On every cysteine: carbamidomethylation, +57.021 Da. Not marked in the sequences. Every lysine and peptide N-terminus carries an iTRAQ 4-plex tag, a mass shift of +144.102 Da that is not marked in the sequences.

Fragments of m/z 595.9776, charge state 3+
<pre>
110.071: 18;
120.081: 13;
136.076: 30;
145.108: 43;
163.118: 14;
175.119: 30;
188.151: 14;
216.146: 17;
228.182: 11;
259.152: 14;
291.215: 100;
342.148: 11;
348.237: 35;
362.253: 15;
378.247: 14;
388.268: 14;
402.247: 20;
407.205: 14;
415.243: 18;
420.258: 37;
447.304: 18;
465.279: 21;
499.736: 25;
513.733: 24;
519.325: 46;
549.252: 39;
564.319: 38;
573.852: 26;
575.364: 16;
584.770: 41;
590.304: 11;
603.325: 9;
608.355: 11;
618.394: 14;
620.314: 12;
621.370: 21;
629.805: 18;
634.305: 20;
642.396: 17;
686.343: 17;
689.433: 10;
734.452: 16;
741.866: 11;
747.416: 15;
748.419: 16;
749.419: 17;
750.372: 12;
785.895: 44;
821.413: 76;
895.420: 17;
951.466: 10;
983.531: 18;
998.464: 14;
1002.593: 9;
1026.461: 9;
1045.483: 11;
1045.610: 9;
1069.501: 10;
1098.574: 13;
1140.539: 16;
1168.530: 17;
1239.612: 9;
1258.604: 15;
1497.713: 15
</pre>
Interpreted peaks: none
Best hit: not identified
Measured neutral mass: 1784.911 Da

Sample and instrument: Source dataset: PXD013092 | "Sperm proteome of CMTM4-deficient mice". Biological source: Mus musculus. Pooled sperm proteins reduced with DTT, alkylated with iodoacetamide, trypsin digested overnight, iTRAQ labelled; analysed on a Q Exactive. Recorded for this sample: material: sperm; itraq mix: Cmtm4 knockout and wild type. The digesting enzyme was trypsin. Instrument used: Q Exactive.